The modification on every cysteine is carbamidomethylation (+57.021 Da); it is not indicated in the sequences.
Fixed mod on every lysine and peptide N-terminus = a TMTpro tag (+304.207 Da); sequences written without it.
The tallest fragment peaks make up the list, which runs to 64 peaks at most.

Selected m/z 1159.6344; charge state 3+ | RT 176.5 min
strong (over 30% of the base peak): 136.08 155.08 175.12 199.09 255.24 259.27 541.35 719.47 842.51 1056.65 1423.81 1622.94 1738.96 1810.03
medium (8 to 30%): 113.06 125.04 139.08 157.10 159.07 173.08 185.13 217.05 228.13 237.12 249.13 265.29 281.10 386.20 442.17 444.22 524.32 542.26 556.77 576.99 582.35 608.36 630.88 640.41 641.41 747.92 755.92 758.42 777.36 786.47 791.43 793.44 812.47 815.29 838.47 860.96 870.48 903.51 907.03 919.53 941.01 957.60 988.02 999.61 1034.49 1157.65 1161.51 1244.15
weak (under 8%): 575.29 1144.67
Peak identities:
  541.35 y5
  640.41 y6
  842.51 y8
  1056.65 y10
  719.47 b4
  1423.81 b11
  1738.96 b14
  524.32 y5-NH3
  860.96 y16-H2O++
  903.51 b6-NH3
  1144.67 b9-NH3
  136.08 Imm-Y
Putative IDs:
1) STLLSNLAGVYSEVAAYEFTTLTTVPGVIR (prob. 60%)

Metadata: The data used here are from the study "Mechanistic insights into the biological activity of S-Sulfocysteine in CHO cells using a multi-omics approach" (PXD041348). Sample source (organism): Cricetulus griseus. Conditions of this sample: run type: fraction series; strain: CHO-K1 GS; material: cells; extract: tryptic peptides, high pH reversed-phase fraction; fraction: fraction 1. Proteins were subjected to digestion with trypsin. The instrument was timsTOF Pro.